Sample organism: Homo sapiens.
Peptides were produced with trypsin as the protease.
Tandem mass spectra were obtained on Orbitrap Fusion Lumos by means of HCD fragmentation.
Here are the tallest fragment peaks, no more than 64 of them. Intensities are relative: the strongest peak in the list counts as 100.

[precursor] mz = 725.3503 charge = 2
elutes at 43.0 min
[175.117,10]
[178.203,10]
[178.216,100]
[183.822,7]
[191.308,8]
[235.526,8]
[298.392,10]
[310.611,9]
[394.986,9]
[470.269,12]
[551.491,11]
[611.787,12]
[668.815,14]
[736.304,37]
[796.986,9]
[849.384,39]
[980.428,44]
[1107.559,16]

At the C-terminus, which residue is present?
Arginine [R].

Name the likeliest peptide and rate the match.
{"INK[GG]MLSC[Carbamidomethyl]AGADR": "99%"}

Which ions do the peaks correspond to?
* 175.117 = y1
* 470.269 = b3
* 611.787 = y10^2
* 668.815 = y11^2
* 736.304 = y7
* 849.384 = y8
* 980.428 = y9

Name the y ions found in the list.
y1, y7, y8, y9, y10 and y11.